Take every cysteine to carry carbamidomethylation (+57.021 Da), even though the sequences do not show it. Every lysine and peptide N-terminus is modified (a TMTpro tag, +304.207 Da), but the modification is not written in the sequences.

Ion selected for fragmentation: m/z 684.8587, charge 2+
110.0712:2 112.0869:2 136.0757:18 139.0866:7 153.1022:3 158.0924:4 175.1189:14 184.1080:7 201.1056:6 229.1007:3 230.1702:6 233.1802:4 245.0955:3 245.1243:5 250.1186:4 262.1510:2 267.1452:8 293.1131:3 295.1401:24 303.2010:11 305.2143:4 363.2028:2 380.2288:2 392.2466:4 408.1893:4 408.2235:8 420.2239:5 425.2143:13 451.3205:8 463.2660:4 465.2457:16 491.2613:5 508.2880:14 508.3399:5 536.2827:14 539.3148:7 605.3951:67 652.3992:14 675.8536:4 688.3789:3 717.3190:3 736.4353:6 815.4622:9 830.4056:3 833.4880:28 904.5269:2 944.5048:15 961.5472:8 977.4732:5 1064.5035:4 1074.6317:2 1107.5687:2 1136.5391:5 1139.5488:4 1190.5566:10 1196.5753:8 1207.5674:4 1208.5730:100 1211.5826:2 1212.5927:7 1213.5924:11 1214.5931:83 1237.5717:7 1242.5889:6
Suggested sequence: SFLYEYSR (prob. 99%)
PTMs: only the fixed ones
Elemental formula: C58[13C]7H94N12[15N]2O18
Matched intensity: 20%
Precursor neutral mass: 1367.703 Da
Cleavage: one end was not made by the enzyme
Stretches of unproven order: none
Fragment ions:
ion	m/z
Imm-R-NH3	112.0869
Imm-Y	136.0757
y1-NH3+	158.0924
y1+	175.1189
y2-NH3+	245.1243
y2+	262.1510
tag ion	305.2143
b1+	392.2466
y3-NH3+	408.1893
y3+	425.2143
b2+	539.3148
b3+	652.3992
p-H2O++	675.8536
y5+	717.3190
b4+	815.4622
y6+	830.4056
b5+	944.5048
y7+	977.4732
b6+	1107.5687

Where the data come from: The origin of the sample is Mus musculus. Recorded for this sample: extract: streptavidin-enriched biotinylated proteins; fraction: fraction 5. The enzyme used for digestion was trypsin. These are HCD spectra.